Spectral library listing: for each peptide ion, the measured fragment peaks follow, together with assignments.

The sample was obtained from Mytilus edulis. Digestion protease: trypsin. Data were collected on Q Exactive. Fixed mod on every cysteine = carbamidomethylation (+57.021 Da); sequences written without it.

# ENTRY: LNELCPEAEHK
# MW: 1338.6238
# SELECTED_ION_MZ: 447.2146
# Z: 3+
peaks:
983.451[82] [y8]
870.377[149] [y7]
814.398[74]
729.419[240]
724.272[29]
720.368[31]
710.344[792] [y6]
692.334[90] [y6-H2O]
674.322[128]
667.391[27]
628.375[755]
613.291[96] [y5]
611.354[33]
603.268[66]
595.284[115] [y5-H2O]
587.208[31]
586.315[63]
582.248[93]
569.292[66]
564.239[174] [internal PEAEH]
541.343[513]
536.244[77]
505.767[68]
484.250[207] [y4]
475.286[30]
470.257[59] [b4]
453.235[28] [b4-NH3]
444.292[130]
435.691[71] [y7^2]
427.181[130] [y7-NH3^2]
425.238[105]
413.213[62] [y3]
404.250[31]
395.201[77] [y3-H2O]
385.152[34]
361.024[67]
357.176[494] [b3]
355.676[102] [y6^2]
346.670[80] [y6-H2O^2]
345.224[153]
340.148[119] [b3-NH3]
339.165[30] [b3-H2O]
338.145[92] [internal AEH]
334.139[86]
314.691[64]
312.155[95]
305.685[70]
305.181[54]
298.138[88] [internal PEA]
294.144[33]
284.171[345] [y2]
274.121[82]
271.175[180]
267.108[85]
266.161[185] [y2-H2O]
265.118[31]
249.096[34]
247.107[227]
246.154[56]
244.165[53]
244.092[294]
243.133[32]
237.123[263]
230.080[70]
228.134[258] [b2]
227.102[102]
226.082[87]
216.097[144]
215.138[151]
211.107[118] [b2-NH3]
202.085[58]
200.138[83] [a2]
199.180[80]
199.106[74]
199.070[74]
197.128[181]
192.101[342]
187.143[33]
185.164[78]
185.091[29]
183.112[235]
175.118[197]
171.076[65]
169.133[142]
159.112[61]
158.092[28]
157.096[54]
157.060[34]
156.076[109]
147.112[196] [y1]
136.075[999]
133.043[570] [imm C(cam)]
131.118[126]
130.086[125] [y1-NH3]
129.102[280] [y1-H2O]
120.081[261]
119.049[34]
116.016[197]
110.071[425] [imm H]
102.055[152] [imm E]
$$$$
Assignment confidence: near certain

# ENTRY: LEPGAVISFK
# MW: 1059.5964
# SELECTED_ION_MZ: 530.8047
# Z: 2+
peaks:
901.479[33]
818.474[295] [y8]
800.461[12] [y8-H2O]
788.401[164]
770.380[26]
766.364[35]
721.421[285] [y7]
710.388[40]
701.309[12]
690.378[11]
664.399[87] [y6]
659.359[207]
642.333[12]
627.349[14]
593.364[57] [y5]
573.335[80]
569.307[11]
541.274[13]
525.297[34] [internal PGAVIS]
507.289[12]
494.296[120] [y4]
474.268[88]
473.282[97]
451.263[11]
442.208[30]
438.269[43] [internal PGAVI]
428.250[10]
412.212[12]
409.740[365] [y8^2]
381.211[133] [y3]
377.181[14]
373.210[10]
369.681[23]
361.176[16]
360.197[68]
355.699[42]
343.170[24]
326.146[10]
325.186[175] [internal PGAV]
297.191[79]
294.180[66] [y2]
290.160[13]
272.172[47]
258.144[11]
255.149[11]
254.149[74]
251.150[51]
246.155[12]
243.133[161] [b2]
228.134[40] [internal GAV]
226.153[26]
226.118[141] [internal PGA]
225.098[52]
223.154[32]
215.138[381] [a2]
209.138[22]
207.111[20]
201.122[54] [internal IS]
199.180[14]
197.127[24]
187.143[37]
175.118[102]
173.127[37] [internal IS-CO]
171.111[22] [internal AV]
170.059[33]
159.091[118]
159.075[37]
158.091[16]
155.081[82] [internal PG]
147.112[126] [y1]
145.096[27]
143.117[12] [internal AV-CO]
141.065[24]
136.075[47]
131.081[24]
130.086[73] [y1-NH3]
130.065[21]
129.102[131] [y1-H2O]
127.086[40] [internal PG-CO]
120.080[172] [imm F]
113.070[22]
112.086[10]
110.071[379]
102.055[84] [imm E]
101.071[24]
93.044[10]
88.039[10]
86.096[999] [imm L/I]
86.060[12]
84.081[108] [imm K-NH3]
84.045[65] [imm E-H2O]
74.060[39]
$$$$
Assignment confidence: near certain

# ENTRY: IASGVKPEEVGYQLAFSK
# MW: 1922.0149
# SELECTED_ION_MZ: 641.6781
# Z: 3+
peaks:
1369.677[140]
1368.696[602]
1367.675[729] [y12]
1351.619[104]
1189.549[134]
1115.633[123]
1114.619[109]
1067.584[155] [b11]
1054.505[106]
1037.483[97]
984.457[111]
983.448[100]
969.484[122]
942.455[106]
913.478[470] [y8]
911.472[149] [b9]
905.465[106] [y17^2]
891.391[124]
870.453[149]
857.432[85]
852.432[620]
826.427[96] [y15^2]
821.391[133]
803.378[102]
798.398[90]
773.370[80]
706.378[107]
694.387[261]
693.401[122] [y6]
690.886[83]
682.328[475]
644.334[81]
634.396[88]
624.299[96]
614.291[84]
612.251[120]
609.336[786]
583.313[91]
574.686[76]
572.238[241]
565.322[525]
543.573[76]
537.341[74]
536.810[87]
531.249[139]
515.880[90]
455.214[104] [internal PEEV]
452.248[358] [y4]
428.252[77] [b5]
416.224[143]
381.213[421] [y3]
360.191[80]
356.145[154] [internal PEE]
349.151[126] [internal GYQ]
345.222[71]
332.107[71]
315.165[93] [internal ASGV]
294.145[78]
283.139[75]
261.122[277]
244.164[85] [a3]
242.149[73]
234.144[291] [y2]
233.127[281]
230.112[304]
227.174[135]
216.133[76] [y2-H2O]
216.098[99] [internal ASG]
215.139[75]
214.155[94]
213.086[79]
207.112[106]
201.122[359]
199.180[502]
199.107[93]
199.071[92]
198.086[97] [internal ASG-H2O]
197.128[146]
193.096[100]
187.143[105]
187.107[73]
187.070[82]
186.123[87]
185.128[377] [b2]
185.091[110]
183.149[79]
181.061[78]
175.118[503]
173.128[118]
171.113[77]
169.133[137]
169.098[81]
159.112[104]
159.091[418]
159.077[102]
157.133[558] [a2]
147.112[434] [y1]
143.117[75]
141.102[125]
136.075[999] [imm Y]
$$$$
Assignment confidence: near certain

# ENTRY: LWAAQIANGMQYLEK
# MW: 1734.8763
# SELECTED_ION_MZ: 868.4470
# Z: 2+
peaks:
1717.828[177]
1436.720[423] [y13]
1365.677[244] [y12]
1166.575[628] [y10]
1149.555[251] [y10-NH3]
1053.504[999] [y9]
1046.502[164]
982.454[528] [y8]
911.438[158]
884.366[170]
732.388[129]
615.288[160]
552.306[448] [y4]
529.290[190]
467.105[129]
459.256[152]
431.478[154]
402.237[120]
389.241[134] [y3]
371.207[589] [b3]
300.170[966] [b2]
278.207[120]
277.153[115] [internal YL]
272.709[101]
272.175[468] [a2]
271.139[158] [internal AAQ]
261.158[139]
261.125[95]
258.146[134] [y2-H2O]
258.122[187] [internal WA]
254.148[138]
243.135[93] [internal LE]
240.132[137]
230.889[102]
228.134[216]
209.480[110]
205.116[103]
201.122[218]
200.138[133]
199.180[144]
187.086[159]
185.091[125]
183.112[167]
175.118[276]
173.128[151]
171.111[133]
159.091[232] [imm W]
159.076[72]
158.092[97]
157.097[93]
153.993[66]
152.673[67]
147.112[270] [y1]
141.102[660]
136.075[638] [imm Y]
132.269[68]
132.080[101]
130.085[137] [y1-NH3]
130.065[129]
129.102[513] [y1-H2O]
120.080[545]
$$$$
Assignment confidence: near certain

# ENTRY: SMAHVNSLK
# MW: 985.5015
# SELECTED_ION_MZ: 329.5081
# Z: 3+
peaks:
697.398[12] [y6]
612.310[37]
594.302[12]
581.353[10]
560.341[44] [y5]
483.276[12]
482.284[15]
466.243[15]
461.272[26] [y4]
442.240[21]
438.210[16] [internal HVNS]
433.204[19]
418.716[11]
413.748[20]
404.744[16]
395.167[15]
384.722[19] [y7^2]
377.154[14]
355.208[28]
349.232[24]
349.203[39] [y6^2]
347.230[16] [y3]
308.172[14] [internal AHV]
304.162[16]
301.152[14] [internal VNS]
299.693[28]
283.141[11] [internal VNS-H2O]
272.172[17]
260.197[14] [y2]
252.997[26]
251.001[13]
250.160[17]
249.099[13]
241.130[14]
237.135[18]
233.095[17]
218.150[21]
215.139[45]
209.137[14]
209.103[94]
201.123[13]
197.129[51]
192.076[24]
191.085[45] [a2]
188.074[19]
181.109[25]
176.989[102]
175.119[45]
175.090[11]
174.992[217]
166.061[17]
147.113[75] [y1]
143.082[159]
136.076[27]
133.043[11]
130.086[69] [y1-NH3]
129.102[80] [y1-H2O]
129.066[22]
116.995[42]
116.017[10]
112.087[10]
110.072[132] [imm H]
104.053[130] [imm M]
102.055[42]
98.984[999]
87.056[34] [imm N]
86.097[218] [imm L/I]
84.081[106] [imm K-NH3]
84.045[58]
74.061[21] [y1^2]
72.081[75] [imm V]
70.066[45]
70.029[10]
$$$$
Assignment confidence: near certain